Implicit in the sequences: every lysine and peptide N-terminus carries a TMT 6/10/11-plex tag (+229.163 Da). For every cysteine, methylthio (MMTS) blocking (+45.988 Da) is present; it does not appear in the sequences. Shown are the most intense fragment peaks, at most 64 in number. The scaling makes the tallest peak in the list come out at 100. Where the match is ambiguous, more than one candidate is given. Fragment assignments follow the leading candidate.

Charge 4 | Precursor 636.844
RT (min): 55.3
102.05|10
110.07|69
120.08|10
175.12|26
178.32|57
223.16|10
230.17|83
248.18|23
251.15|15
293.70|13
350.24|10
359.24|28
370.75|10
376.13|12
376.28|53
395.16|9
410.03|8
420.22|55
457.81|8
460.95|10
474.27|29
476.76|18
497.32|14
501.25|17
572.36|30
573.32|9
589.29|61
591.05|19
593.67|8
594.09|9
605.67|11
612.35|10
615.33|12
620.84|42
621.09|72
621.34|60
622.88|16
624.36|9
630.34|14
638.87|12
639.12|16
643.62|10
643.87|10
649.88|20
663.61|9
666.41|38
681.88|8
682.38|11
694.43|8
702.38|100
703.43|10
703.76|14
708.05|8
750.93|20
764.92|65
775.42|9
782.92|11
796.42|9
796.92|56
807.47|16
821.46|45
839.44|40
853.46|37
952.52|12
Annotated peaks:
y1+ +R: 175.12
y3+ +AL: 359.24
y4+ +D: 474.27
y5+ +D: 589.29
y6+ +L: 702.38
y7+ +H: 839.44
y7++: 420.22
y8+ +L: 952.52
y8++: 476.76
b3+ +NTQ: 573.32
b4+ +G: 630.34
b7++ +M(ox)LK: 624.36
b8++ +D: 681.88
b10++ +TQ(deam): 796.92
b11++ +L: 853.46
p-CH4SO++++: 620.84
imm H: 110.07
tag ion: 230.17
p-CH4SO++++ 13C: 621.09
p-CH4SO++++ 13C2: 621.34
b8++ 13C: 682.38
Candidate sequences:
- NTQGM(ox)LKDTQ(deam)LHLDDALR (90%)
- NTQGM(ox)LKDTQLHLDDALR as its M+1 isotope (5%)
Theoretical neutral mass: 2543.3419 Da
Explained intensity: 53%
Bond coverage: 11 of 17
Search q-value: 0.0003
Protein's organism: Mus musculus
Neutral mass: 2543.347 Da
Residues the ladder does not order: N1-Q3, M5-K7, T9-Q10, A16-L17

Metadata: Biological source: Mus musculus. The sample: strain: C57BL/6J; material: quadriceps muscle; extract: TiO2 phosphopeptide enrichment (acetyl-lysine flow-through); sex: male; mixed groups: young, aged, aged + Corylin, pooled reference. The proteins underwent trypsin digestion. The mass spectrometer was Orbitrap Fusion Lumos.